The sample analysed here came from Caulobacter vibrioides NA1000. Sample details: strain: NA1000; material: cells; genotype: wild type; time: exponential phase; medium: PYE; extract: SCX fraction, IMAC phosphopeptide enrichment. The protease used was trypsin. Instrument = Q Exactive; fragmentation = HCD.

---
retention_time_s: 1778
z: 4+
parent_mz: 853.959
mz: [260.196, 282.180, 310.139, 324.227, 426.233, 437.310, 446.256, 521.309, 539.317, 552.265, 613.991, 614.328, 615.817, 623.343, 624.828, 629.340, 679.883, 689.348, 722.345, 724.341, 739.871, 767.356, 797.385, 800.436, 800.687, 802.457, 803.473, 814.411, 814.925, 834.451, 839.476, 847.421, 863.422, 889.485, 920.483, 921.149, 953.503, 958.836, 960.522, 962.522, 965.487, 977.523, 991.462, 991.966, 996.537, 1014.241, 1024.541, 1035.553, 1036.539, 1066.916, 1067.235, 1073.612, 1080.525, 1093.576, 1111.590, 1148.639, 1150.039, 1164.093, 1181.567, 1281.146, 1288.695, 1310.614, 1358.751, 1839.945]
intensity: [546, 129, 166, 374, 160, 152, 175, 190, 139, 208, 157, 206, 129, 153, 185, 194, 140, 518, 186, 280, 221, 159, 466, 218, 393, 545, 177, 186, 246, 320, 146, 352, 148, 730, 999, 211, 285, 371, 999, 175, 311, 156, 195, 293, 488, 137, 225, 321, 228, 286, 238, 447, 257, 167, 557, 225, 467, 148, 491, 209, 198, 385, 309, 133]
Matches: {"GSAPLIISLPHTGTDIPPDIESQLASPW(+31.99)LARK": "35%"}
Labelled peaks: {"y16^2": 920.483, "y8": 960.522, "y7": 889.485, "y6": 802.457, "y27^3": 996.537, "y9": 1073.612, "internal-PLI": 324.227, "y26^3": 958.836, "y14-NH3^2": 814.925, "y25^3": 921.149, "y23^2": 1281.146, "internal-PPDIE": 552.265, "y16^3 iso1": 614.328, "y11": 1288.695, "b6-H2O": 521.309, "internal-PPD": 310.139, "b5": 426.233, "y16^3": 613.991, "internal-PLII": 437.310, "y21^2": 1164.093, "b6": 539.317, "y16": 1839.945, "internal-APL": 282.180}